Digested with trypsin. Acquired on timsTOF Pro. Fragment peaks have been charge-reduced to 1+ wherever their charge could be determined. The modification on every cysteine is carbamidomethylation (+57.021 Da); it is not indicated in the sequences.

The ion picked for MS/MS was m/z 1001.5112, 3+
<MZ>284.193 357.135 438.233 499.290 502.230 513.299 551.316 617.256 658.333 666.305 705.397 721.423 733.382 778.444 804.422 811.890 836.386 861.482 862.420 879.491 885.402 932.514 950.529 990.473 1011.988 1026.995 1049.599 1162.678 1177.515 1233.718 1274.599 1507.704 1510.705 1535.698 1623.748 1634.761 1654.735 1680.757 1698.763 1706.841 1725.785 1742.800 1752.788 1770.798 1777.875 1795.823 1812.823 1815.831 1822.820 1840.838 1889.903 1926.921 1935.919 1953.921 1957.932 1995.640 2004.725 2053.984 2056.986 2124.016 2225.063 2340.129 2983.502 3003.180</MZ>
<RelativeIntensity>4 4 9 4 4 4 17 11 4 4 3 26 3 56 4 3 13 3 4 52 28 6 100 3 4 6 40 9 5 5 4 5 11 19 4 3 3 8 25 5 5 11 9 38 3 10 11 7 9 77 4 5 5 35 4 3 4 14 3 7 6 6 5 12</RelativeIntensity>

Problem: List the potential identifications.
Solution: DSGPLM[Oxidation]PLHYFGFGYAALVATGGIIGYAK, probability 99%

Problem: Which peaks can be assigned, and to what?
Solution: {"b4": 357.135, "y4": 438.233, "y5": 551.316, "b6": 617.256, "internal-PLHYF": 658.333, "b12²⁺": 666.305, "y7": 721.423, "y8": 778.444, "y9-H2O": 861.482, "y9": 879.491, "b16²⁺": 885.402, "y10-H2O": 932.514, "y10": 950.529, "b19²⁺": 1026.995, "y11": 1049.599, "y12": 1162.678, "y13": 1233.718, "b11": 1274.599, "a14": 1507.704, "b14": 1535.698, "b15-CH4SO": 1634.761, "b15-H2O": 1680.757, "b15": 1698.763, "b17-H2O": 1822.820, "b17": 1840.838, "b18-H2O": 1935.919, "b18": 1953.921, "b20": 2124.016, "b21": 2225.063}

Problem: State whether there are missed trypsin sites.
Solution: No site was missed.

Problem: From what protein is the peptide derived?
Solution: Transmembrane protein 14C (Tmem14c, Q9CQN6), residues 4 to 32.

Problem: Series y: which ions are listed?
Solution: y4, y5, y7, y8, y9, y10, y11, y12 and y13.

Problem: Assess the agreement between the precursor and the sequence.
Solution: The m/z should be 1001.5089 in theory, so the error is +2.3 ppm.